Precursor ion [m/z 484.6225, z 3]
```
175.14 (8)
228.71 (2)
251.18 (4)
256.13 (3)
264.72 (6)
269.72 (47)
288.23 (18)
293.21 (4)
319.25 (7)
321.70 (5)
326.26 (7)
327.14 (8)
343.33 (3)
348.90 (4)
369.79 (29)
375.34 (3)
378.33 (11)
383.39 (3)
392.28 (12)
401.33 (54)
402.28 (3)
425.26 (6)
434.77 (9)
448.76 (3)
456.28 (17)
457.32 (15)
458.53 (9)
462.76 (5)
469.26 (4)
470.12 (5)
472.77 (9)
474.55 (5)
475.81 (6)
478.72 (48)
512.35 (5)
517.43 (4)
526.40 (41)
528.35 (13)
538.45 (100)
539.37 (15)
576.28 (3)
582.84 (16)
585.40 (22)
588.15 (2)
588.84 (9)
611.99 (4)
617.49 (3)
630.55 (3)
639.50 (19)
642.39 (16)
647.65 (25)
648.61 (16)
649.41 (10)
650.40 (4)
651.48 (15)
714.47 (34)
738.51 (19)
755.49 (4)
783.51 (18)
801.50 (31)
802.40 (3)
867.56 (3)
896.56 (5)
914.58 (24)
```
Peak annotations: y1 = 175.14 | y2 = 288.23 | y3 = 401.33 | y4 = 538.45 | y4++ = 269.72 | y5 = 651.48 | y5++ = 326.26 | y6 = 738.51 | y6++ = 369.79 | y7 = 867.56 | y8++ = 462.76 | b1 = 343.33 | b3 = 528.35 | b4 = 585.40 | b5 = 714.47 | b6 = 801.50 | b7 = 914.58 | b8++ = 526.40 | b9++ = 582.84 | b10++ = 639.50 | b6-H2O = 783.51 | b6-H2O++ = 392.28 | b7-H2O = 896.56 | b7-H2O++ = 448.76 | precursor-H2O+++ = 478.72 | y3 M+1 = 402.28 | y4 M+1 = 539.37 | b6 M+1 = 802.40
Sequences that fit:
  (tmt)-INAGESIHIIR (confident)
Modifications: a TMT 6/10/11-plex tag on the N-terminus
Theoretical neutral mass: 1450.8459 Da
Mass error: -0.2 ppm
Backbone bonds with an ion: 9 of 10
Source protein: Helicase ARIP4 (RAD54L2, Q9Y4B4)
Location: 1092-1102
Precursor neutral mass: 1450.846 Da
Stretches of unproven order: N2-A3

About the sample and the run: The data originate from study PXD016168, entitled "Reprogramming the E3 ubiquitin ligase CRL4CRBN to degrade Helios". The biological material was derived from Homo sapiens. Conditions of this sample: run type: fraction series; strain: Jurkat; material: cells; health: T-cell acute lymphoblastic leukemia cell line; time: 4 hours; tmt channels: vehicle (DMSO) x3, ALV1 1 µM, ALV2 1 µM; fraction: 17. Proteolysis: trypsin. Instrument = Orbitrap Fusion Lumos; fragmentation = CID. Expect fragment mass errors of up to 0.5 m/z.